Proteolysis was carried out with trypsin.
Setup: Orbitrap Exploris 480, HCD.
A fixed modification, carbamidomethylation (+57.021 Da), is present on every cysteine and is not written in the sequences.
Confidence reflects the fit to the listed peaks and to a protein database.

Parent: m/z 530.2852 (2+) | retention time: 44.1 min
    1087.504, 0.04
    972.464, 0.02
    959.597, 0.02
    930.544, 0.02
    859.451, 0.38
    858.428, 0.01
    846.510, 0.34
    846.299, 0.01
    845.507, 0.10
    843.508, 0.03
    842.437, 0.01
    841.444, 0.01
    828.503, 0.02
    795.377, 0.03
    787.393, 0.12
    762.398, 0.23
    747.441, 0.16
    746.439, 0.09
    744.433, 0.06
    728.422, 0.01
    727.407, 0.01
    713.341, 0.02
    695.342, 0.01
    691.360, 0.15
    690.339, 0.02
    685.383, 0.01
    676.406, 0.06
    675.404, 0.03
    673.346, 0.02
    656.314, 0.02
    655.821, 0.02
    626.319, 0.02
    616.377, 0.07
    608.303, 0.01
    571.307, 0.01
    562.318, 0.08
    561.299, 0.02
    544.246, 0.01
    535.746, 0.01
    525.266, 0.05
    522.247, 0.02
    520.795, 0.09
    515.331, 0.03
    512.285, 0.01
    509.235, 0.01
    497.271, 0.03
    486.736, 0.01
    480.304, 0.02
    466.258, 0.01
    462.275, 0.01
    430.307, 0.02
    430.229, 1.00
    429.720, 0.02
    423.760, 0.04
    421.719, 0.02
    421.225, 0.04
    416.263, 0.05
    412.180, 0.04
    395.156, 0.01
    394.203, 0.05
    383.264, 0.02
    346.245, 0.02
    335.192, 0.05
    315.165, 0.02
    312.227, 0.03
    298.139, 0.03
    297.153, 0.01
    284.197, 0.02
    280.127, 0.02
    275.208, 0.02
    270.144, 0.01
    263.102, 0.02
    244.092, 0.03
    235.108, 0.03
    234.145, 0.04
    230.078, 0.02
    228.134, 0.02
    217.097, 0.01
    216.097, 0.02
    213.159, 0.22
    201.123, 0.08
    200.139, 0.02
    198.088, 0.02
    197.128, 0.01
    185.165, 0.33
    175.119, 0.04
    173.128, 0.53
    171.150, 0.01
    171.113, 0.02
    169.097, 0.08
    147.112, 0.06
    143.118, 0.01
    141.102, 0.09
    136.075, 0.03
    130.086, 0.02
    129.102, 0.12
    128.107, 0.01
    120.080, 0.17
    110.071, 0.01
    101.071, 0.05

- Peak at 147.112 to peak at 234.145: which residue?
  Difference 87.033, in line with serine (S) (residue mass 87.032).

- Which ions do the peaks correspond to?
  147.112 y1 +K
234.145 y2 +S
335.192 y3 +T
562.318 y5 +NI
691.360 y6 +E
762.398 y7 +A
859.451 y8 +P
430.229 y8++
201.123 b2 +SI
129.102 y1-H2O
130.086 y1-NH3
673.346 y6-H2O
841.444 y8-H2O
421.225 y8-H2O++
421.719 y8-NH3++
173.128 a2
141.102 int. PA-CO
169.097 int. PA
200.139 int. NI-CO
216.097 int. EN-CO
228.134 int. NI
244.092 int. EN
280.127 int. PAE-H2O
298.139 int. PAE
412.180 int. PAEN
525.266 int. PAENI

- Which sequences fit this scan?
  SIPAENITSK (secure)
Likely interfering peptide: VIVAITDAKK, 2+, precursor 529.33. Ions: b2 213.159, y2 275.208, b3 312.227, y3 346.245, b4 383.264, y6 675.404, y7 746.439, y8 845.507